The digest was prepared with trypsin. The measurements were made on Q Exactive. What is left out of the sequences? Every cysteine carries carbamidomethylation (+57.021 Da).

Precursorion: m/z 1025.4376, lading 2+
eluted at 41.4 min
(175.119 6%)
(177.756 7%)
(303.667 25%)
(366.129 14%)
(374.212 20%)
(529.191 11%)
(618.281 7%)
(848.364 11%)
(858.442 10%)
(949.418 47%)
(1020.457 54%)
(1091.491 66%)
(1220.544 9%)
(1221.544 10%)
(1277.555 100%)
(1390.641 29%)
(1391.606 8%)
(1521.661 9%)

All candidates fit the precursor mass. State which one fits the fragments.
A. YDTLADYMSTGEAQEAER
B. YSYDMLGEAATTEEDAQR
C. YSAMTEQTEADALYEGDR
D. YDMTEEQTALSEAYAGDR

B; YSYDMLGEAATTEEDAQR. Ion types: b and y; matched: 1 for A, 12 for B, 1 for C and 1 for D.

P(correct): 0.98
Interpreted peaks: 175.119 y1, 374.212 y3, 618.281 y5, 848.364 y7, 949.418 y8, 1020.457 y9, 1091.491 y10, 1220.544 y11, 1277.555 y12, 1390.641 y13, 1521.661 y14, 529.191 b4, 366.129 int. SYD, 1221.544 y11 isotope